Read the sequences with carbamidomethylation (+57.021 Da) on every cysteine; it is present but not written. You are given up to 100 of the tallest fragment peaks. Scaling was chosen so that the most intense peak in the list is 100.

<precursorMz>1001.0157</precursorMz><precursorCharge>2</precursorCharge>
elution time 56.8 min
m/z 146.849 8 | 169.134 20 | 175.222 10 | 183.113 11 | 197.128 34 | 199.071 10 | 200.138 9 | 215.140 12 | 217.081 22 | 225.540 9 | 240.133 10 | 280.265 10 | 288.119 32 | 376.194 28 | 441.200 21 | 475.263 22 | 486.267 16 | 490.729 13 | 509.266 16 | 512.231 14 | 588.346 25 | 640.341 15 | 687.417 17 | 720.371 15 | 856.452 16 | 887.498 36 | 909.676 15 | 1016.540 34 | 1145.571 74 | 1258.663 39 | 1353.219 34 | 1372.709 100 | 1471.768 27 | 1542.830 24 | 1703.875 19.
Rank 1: EISEAVNLEEAEVIVSGGR
Conf.: 0.98
Could also be: none
Elemental formula: C84H141N23O33; Theoretical neutral mass: 2000.0062 Da; Intensity explained: 67%; Bond coverage: 11 of 18; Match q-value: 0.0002; Organism: Anaerostipes caccae; Measured neutral mass: 2000.017 Da
Fragment ions:
376.19: y4
475.26: y5
588.35: y6
687.42: y7
887.50: y9
1016.54: y10
1145.57: y11
1258.66: y12
1372.71: y13
1471.77: y14
1542.83: y15
856.45: b8
441.20: b4-H2O
512.23: b5-H2O
215.14: a2
199.07: internal SE-H2O
217.08: internal SE
288.12: internal SEA

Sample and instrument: The study's record names Anaerostipes caccae and Pseudoramibacter alactolyticus. Recorded for this sample: material: cells; time: mid-exponential phase. Proteolytic enzyme: trypsin. Data were collected with HCD fragmentation on Q Exactive.